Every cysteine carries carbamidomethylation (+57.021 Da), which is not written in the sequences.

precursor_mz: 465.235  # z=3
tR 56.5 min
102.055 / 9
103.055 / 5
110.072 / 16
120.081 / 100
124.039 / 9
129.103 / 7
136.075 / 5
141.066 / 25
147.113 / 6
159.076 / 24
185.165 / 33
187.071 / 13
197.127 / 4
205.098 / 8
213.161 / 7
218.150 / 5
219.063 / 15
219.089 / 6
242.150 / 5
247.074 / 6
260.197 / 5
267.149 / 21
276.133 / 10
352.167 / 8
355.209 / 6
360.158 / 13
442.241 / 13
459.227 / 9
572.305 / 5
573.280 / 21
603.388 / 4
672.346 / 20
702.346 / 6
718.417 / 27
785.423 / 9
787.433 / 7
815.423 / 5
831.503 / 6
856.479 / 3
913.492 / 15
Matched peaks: y1 at 147.113, y2 at 218.150, y3 at 355.209, y4 at 442.241, y5 at 573.280, y6 at 672.346, y8 at 856.479, y9 at 913.492, b2 at 187.071, y1-H2O at 129.103, a2 at 159.076, prec-H2O+++ at 459.227, int LV-CO at 185.165, int FG at 205.098, int LV at 213.161, int GAL at 242.150, int FGA at 276.133, int FFG at 352.167, immonium E at 102.055, immonium H at 110.072, immonium F at 120.081
Plausible peptides:
1) GEFFGALVMSHAK - very strong, 99%
Organism: Drosophila melanogaster

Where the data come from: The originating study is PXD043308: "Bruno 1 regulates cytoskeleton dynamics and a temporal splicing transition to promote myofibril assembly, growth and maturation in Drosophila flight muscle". Organism: Drosophila melanogaster. Conditions of this sample: material: flight muscle. Protease: trypsin. Mass spectrometer: Q Exactive HF. Fragmentation method: HCD.